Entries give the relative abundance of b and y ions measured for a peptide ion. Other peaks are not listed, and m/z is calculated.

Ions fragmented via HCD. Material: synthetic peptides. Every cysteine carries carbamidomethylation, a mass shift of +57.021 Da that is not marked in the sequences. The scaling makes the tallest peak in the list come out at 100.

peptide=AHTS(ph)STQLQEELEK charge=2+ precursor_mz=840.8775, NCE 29
147.113 | 20 (y1)
209.103 | 100 (b2)
276.155 | 15 (y2)
310.151 | 27 (b3)
389.239 | 17 (y3)
477.149 | 5 (b4)
517.719 | 4 (b9^2)
518.282 | 15 (y4)
564.181 | 4 (b5)
646.761 | 8 (b11^2)
647.325 | 18 (y5)
775.383 | 14 (y6)
805.359 | 17 (y13^2)
888.467 | 15 (y7)
906.372 | 11 (b8)
1016.526 | 8 (y8)
1034.430 | 7 (b9)
1117.573 | 12 (y9)
1163.473 | 6 (b10)
1204.606 | 11 (y10)
1292.516 | 13 (b11)
1371.604 | 7 (y11)
1405.599 | 5 (b12)
1472.652 | 10 (y12)

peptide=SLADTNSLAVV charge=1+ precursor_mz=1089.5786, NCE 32
201.123 | 100 (b2)
272.160 | 88 (b3)
387.187 | 78 (b4)
602.278 | 86 (b6)
689.310 | 61 (b7)

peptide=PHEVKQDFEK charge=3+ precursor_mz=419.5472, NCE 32
147.113 | 61 (y1)
235.119 | 100 (b2)
276.155 | 17 (y2)
296.166 | 3 (b5^2)
360.195 | 5 (b6^2)
364.162 | 36 (b3)
397.706 | 9 (y6^2)
417.709 | 8 (b7^2)
423.224 | 32 (y3)
447.240 | 7 (y7^2)
463.230 | 22 (b4)
511.761 | 4 (y8^2)
538.251 | 29 (y4)
580.291 | 38 (y9^2)
591.325 | 4 (b5)
666.309 | 21 (y5)
719.383 | 6 (b6)
794.404 | 19 (y6)
834.410 | 2 (b7)
893.473 | 14 (y7)
1022.515 | 9 (y8)

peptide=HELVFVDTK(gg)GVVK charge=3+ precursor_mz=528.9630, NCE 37
147.113 | 40 (y1)
173.128 | 5 (y3^2)
246.181 | 24 (y2)
267.109 | 52 (b2)
345.250 | 3 (y3)
373.232 | 3 (y6^2)
380.193 | 48 (b3)
402.271 | 35 (y4)
479.261 | 100 (b4)
626.330 | 62 (b5)
644.409 | 19 (y5)
725.398 | 9 (b6)
745.457 | 23 (y6)
840.425 | 9 (b7)
860.484 | 42 (y7)
959.552 | 9 (y8)

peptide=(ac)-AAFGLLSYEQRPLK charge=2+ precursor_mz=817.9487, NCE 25
147.113 | 10 (y1)
185.092 | 8 (b2)
332.160 | 24 (b3)
357.250 | 22 (y3)
389.182 | 100 (b4)
502.266 | 64 (b5)
510.777 | 3 (y8^2)
513.351 | 8 (y4)
567.319 | 12 (y9^2)
615.350 | 20 (b6)
623.861 | 8 (y10^2)
639.828 | 2 (b11^2)
641.409 | 17 (y5)
652.372 | 13 (y11^2)
702.382 | 6 (b7)
725.906 | 26 (y12^2)
761.425 | 21 (y13^2)
770.452 | 16 (y6)
933.515 | 23 (y7)
1020.547 | 63 (y8)
1133.631 | 37 (y9)
1246.715 | 5 (y10)
1278.648 | 9 (b11)
1303.737 | 15 (y11)
1488.785 | 3 (b13)